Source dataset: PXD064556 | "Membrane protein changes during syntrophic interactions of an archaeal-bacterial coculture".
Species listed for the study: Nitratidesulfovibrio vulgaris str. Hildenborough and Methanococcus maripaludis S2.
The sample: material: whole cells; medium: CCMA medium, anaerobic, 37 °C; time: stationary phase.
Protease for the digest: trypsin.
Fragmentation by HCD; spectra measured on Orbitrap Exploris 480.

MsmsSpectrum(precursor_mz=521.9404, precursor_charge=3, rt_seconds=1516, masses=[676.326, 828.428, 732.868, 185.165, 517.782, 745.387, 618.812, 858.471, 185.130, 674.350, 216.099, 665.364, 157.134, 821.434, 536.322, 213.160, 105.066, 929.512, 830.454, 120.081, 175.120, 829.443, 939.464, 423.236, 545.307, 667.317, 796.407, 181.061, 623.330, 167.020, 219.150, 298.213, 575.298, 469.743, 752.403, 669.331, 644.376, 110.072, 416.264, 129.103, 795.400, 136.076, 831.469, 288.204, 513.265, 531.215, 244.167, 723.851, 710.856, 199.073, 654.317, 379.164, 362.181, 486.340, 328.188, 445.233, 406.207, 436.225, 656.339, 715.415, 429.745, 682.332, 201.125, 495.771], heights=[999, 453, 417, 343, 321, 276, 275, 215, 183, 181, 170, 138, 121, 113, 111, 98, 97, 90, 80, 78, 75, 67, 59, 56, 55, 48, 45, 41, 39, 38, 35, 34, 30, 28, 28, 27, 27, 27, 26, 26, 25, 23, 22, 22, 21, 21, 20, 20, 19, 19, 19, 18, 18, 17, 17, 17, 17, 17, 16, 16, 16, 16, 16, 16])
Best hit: VLDSDGRPTPFFGR (high)
PTMs: none | Calculated monoisotopic mass: 1562.7841 Da | Mass error: +9.7 ppm | Species: Nitratidesulfovibrio vulgaris | Observed mass: 1562.799 Da | Residues whose order the peaks leave open: G6-R7, P8-T9, P10-G13
Fragment ions: 120.081 [F immonium], 175.120 [y1], 185.165 [a2], 213.160 [b2], 328.188 [b3], 362.181 [y3-NH3], 517.782 [y9^2+], 575.298 [y10^2+], 618.812 [y11^2+], 623.330 [y5], 667.317 [y12-H2O^2+], 676.326 [y12^2+], 732.868 [y13^2+], 821.434 [y7]
Probable co-eluting peptide: LALAEELQR, charge 2, m/z 521.80; its peaks: 185.130 [b2], 298.213 [b3], 416.264 [y3], 545.307 [y4], 674.350 [y5], 745.387 [y6], 858.471 [y7], 929.512 [y8]